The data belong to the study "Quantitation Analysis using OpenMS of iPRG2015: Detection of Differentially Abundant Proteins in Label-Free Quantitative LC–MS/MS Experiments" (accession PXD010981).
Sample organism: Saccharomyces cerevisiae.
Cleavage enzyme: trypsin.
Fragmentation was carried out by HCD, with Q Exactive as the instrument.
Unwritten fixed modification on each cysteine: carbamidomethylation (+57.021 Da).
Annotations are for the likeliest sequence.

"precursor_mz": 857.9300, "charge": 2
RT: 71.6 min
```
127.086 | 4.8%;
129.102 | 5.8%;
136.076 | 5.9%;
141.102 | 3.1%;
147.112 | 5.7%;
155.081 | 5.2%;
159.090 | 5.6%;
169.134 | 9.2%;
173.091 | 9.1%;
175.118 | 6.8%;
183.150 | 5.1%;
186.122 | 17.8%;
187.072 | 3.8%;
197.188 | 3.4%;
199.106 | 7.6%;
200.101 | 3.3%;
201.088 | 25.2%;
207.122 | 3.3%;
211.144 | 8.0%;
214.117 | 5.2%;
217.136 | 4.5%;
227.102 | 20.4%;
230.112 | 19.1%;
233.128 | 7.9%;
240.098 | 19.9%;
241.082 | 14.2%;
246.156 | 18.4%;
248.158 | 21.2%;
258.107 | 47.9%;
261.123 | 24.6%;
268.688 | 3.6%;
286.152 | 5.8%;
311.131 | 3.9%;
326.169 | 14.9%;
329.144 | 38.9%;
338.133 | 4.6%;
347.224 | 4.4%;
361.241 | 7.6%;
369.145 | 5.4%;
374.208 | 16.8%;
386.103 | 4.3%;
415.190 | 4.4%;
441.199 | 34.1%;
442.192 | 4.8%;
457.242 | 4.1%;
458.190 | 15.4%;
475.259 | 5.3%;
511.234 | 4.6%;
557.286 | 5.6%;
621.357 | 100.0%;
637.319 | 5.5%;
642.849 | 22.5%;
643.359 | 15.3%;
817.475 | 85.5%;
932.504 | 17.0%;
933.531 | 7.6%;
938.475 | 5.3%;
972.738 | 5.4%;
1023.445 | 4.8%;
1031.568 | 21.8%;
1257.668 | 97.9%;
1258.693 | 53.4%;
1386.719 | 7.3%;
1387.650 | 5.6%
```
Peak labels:
147.112 y1
248.158 y2
361.241 y3
621.357 y5
817.475 y7
932.504 y8
1031.568 y9
1257.668 y11
1386.719 y12
201.088 b2
329.144 b3
458.190 b4
129.102 y1-H2O
311.131 b3-H2O
173.091 a2
199.106 internal EP-CO
227.102 internal EP
230.112 internal EQ-CO
233.128 internal PY-CO
240.098 internal EQ-H2O
258.107 internal EQ
261.123 internal PY
326.169 internal PEV
374.208 internal PYI
441.199 internal PEVD
457.242 internal PVPY
637.319 internal PEVDPV
136.076 Y immonium
Best candidate: AEQEPEVDPVPYITK
Match confidence: 99%
Mods: none | Elemental formula: C77H119N17O27 | Explained intensity: 70% | Cleavages seen: 10 of 14 | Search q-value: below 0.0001 | Organism: Saccharomyces cerevisiae | Measured neutral mass: 1713.845 Da | Order not shown by the fragments: A1-E2, P5-E6, P9-V10, P11-Y12